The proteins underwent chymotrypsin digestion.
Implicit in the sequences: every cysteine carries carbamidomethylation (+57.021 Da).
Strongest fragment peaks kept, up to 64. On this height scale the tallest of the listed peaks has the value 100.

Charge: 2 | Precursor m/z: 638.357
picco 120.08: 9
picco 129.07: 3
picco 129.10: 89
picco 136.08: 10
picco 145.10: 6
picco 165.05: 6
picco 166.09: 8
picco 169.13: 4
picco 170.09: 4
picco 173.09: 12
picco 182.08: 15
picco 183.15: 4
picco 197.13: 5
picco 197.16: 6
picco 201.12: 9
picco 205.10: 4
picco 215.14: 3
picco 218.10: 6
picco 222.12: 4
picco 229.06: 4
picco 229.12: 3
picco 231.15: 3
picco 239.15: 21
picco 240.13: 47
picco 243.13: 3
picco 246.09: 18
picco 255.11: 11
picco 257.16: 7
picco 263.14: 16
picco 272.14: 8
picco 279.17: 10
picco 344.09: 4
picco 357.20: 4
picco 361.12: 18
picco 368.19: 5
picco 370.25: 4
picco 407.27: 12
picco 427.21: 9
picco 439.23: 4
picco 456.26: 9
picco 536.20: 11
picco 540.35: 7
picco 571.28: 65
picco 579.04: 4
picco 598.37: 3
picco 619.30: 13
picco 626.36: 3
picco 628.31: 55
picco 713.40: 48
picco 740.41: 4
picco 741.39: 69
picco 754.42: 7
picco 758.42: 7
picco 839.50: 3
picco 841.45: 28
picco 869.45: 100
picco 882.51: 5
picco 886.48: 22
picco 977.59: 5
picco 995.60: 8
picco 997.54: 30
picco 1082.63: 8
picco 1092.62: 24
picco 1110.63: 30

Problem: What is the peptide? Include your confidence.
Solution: DRIADGIQKLF
Estimated probability: 99%

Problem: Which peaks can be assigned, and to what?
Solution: {"immonium F": 120.08, "y_1": 166.09, "b_2-NH3": 255.11, "internal-QK": 257.16, "b_2": 272.14, "y_2": 279.17, "b_3-NH3": 368.19, "internal-IQK": 370.25, "y_3": 407.27, "b_4-NH3": 439.23, "b_4": 456.26, "b_5": 571.28, "b_6": 628.31, "a_7": 713.40, "b_7": 741.39, "a_8": 841.45, "b_8": 869.45, "b_9": 997.54, "a_10": 1082.63, "b_10-H2O": 1092.62, "b_10": 1110.63}

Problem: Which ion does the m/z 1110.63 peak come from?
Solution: Ion b_10 is the peak at m/z 1110.63: the first 10 residues (DRIADGIQKL), charge 1+.

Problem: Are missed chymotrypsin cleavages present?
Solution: 1 missed, following L10.

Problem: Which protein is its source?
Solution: Protein kinase domain-containing protein (CELE_ZK354.2, Q8MPS7), residues 291 to 301 (shared; other genes: 1).

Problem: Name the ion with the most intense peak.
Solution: m/z 869.45, ion b_8, the first 8 residues (DRIADGIQ), charge 1+.